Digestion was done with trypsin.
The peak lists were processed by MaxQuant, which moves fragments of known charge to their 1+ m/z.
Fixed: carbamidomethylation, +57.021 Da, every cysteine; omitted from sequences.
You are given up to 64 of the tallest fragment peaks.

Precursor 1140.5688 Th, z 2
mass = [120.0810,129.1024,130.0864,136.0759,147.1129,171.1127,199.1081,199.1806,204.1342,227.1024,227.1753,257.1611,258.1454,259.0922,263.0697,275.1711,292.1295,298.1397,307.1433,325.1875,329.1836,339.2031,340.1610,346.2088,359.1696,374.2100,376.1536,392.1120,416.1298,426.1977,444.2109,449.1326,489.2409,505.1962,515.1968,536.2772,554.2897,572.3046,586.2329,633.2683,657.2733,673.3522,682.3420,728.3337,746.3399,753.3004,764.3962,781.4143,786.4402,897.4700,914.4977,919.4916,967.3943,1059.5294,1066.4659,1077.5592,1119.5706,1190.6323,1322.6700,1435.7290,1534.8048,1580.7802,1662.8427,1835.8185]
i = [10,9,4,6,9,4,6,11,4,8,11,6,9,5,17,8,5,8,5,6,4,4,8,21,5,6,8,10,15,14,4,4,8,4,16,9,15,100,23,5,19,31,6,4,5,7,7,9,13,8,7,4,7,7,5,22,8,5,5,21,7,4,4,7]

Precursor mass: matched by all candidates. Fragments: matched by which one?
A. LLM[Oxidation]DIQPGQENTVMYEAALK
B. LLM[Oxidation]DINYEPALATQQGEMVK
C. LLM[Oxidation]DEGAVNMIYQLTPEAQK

Result: C, LLM[Oxidation]DEGAVNMIYQLTPEAQK. Matches among the b and y ions: 4 for A, 4 for B and 16 for C.

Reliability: very high
Fragment ions: {"572.3046": "y5", "673.3522": "y6", "1077.5592": "y9", "1435.7290": "y12", "346.2088": "y3", "263.0697": "internal-M[Oxidation]D", "554.2897": "y5-H2O", "426.1977": "internal-PEAQ", "786.4402": "y7", "227.1753": "b2", "199.1806": "a2", "392.1120": "internal-M[Oxidation]DE", "258.1454": "y2-NH3", "147.1129": "y1", "781.4143": "b8-CH4SO", "129.1024": "y1-H2O", "298.1397": "internal-PEA", "897.4700": "y8-NH3", "275.1711": "y2", "489.2409": "b4", "227.1024": "internal-PE", "376.1536": "internal-LM[Oxidation]D", "1534.8048": "y13", "914.4977": "y8", "374.2100": "b3", "257.1611": "y2-H2O", "682.3420": "b7-CH4SO", "136.0759": "imm. Y", "199.1081": "internal-TP", "746.3399": "b7", "292.1295": "internal-YQ", "1190.6323": "y10", "329.1836": "y3-NH3", "449.1326": "internal-M[Oxidation]DEG", "171.1127": "internal-AV", "728.3337": "b7-H2O", "505.1962": "internal-LM[Oxidation]DE", "1662.8427": "y15", "130.0864": "y1-NH3"}